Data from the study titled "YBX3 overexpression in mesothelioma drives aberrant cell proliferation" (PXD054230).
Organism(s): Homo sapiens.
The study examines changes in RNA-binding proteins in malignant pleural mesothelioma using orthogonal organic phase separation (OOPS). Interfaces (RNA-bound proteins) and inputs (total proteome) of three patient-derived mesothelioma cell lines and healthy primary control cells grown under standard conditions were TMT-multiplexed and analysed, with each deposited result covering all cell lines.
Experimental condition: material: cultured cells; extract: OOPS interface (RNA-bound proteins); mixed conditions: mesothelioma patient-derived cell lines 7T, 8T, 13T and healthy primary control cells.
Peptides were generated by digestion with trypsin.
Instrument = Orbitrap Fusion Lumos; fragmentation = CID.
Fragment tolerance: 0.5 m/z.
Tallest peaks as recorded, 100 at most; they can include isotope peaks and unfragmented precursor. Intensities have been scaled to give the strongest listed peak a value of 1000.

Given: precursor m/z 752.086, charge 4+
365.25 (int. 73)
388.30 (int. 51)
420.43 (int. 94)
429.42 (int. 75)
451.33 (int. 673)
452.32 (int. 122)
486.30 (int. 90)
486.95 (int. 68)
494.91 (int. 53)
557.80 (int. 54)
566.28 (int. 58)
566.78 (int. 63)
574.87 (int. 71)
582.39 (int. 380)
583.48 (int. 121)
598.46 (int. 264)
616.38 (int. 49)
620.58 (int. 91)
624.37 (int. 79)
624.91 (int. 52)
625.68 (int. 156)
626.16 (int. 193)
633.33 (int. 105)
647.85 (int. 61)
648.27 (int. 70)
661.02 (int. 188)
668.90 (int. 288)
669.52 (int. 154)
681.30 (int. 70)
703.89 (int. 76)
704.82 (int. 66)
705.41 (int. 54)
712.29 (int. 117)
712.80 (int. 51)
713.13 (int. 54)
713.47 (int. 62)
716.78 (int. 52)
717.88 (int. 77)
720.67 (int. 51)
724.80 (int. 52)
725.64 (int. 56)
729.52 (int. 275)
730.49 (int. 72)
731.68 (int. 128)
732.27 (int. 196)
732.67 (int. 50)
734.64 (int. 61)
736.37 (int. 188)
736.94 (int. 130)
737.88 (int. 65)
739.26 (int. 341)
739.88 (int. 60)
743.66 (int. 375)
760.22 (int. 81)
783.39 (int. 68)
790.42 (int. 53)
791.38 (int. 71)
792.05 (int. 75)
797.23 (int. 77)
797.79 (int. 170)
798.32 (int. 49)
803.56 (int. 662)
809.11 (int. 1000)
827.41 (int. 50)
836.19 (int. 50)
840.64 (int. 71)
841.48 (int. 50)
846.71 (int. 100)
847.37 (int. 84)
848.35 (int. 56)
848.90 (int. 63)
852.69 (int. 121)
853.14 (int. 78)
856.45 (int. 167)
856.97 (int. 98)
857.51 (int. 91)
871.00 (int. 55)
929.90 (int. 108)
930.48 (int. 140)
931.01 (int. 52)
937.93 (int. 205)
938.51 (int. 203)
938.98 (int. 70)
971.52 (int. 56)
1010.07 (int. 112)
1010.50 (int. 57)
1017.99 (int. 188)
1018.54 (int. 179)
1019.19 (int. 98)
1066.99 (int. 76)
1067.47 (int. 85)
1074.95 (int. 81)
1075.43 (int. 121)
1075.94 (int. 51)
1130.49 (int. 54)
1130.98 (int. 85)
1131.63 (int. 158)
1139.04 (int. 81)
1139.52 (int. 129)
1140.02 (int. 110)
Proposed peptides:
- [TMTpro]-QHM[Oxidation]DSSTSAASSSNYC[Carbamidomethyl]NQM[Oxidation]MK[TMTpro] - 55%
- [TMTpro]-QHM[Oxidation]DSSTSAASSSNYC[Carbamidomethyl]NQMM[Oxidation]K[TMTpro] - 45%
The doubt is over which residue is modified.
Protein: Ribonuclease pancreatic (RNASE1, P61823) | Residues: 37-57 | Observed mass: 3004.315 Da
Assigned peaks, assuming the first:
mz,ion
451.33,y1
452.32,y1+i
486.30,y5^2
582.39,y2
583.48,y2+i
633.33,b9^2
668.90,b10^2
712.29,b11^2 or y3-NH3
729.52,y3
730.49,y3+i
792.05,y10^2
856.45,b14^2
871.00,y12^2
937.93,b15^2
971.52,y5
1017.99,b16^2
1075.43,b17^2
1131.63,y6
1139.04,b18^2